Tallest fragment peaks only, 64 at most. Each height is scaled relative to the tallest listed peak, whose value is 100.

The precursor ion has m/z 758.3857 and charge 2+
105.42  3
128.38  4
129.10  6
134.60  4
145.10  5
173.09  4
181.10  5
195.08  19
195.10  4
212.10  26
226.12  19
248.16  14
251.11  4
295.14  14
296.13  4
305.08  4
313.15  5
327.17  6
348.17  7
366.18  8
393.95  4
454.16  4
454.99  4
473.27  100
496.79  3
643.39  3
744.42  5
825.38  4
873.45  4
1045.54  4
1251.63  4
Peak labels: y2 +TK = 248.16; y4 +PQ = 473.27; y6 +AV = 643.39; y7 +T = 744.42; y8 +E = 873.45; y10 +TA = 1045.54; b2 +NP = 212.10; b3 +T = 313.15; y1-H2O = 129.10; b2-NH3 = 195.08; b3-H2O = 295.14; b3-NH3 = 296.13; b4-H2O = 366.18; int TA-CO = 145.10; int TA = 173.09; int PQ = 226.12; int PQT = 327.17
Rank 1: NPTASTAETAVPQTK (confident, 99%)
Share of listed intensity explained: 81%
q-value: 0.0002
From protein: Uncharacterized protein (SMACR_05460, A0A8S8ZPS1)
Position in protein: 55-69
Organism: Sordaria macrospora
Observed mass: 1514.757 Da

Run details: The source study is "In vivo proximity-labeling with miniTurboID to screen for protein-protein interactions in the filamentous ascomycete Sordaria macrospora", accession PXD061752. The sample was prepared from Sordaria macrospora. Proximity labeling (BioID) with a smaller miniTurboID biotin ligase was tested in the filamentous fungus Sordaria macrospora, using the STRIPAK interactor SCI1 as bait. Strains expressing SCI1-TurboID, SCI1-miniTurboID (complementing a sci1 deletion) or free TurboID (control) were grown in three biological replicates, and biotinylated proteins were enriched and identified by label-free LC-MS. Conditions of this sample: material: mycelium, biotin affinity-enriched proteins; medium: Biomalt maize medium. The sample was digested using trypsin. The instrument in this experiment was Q Exactive HF. Fragment m/z values are singly charged equivalents where a charge could be assigned, and as recorded otherwise.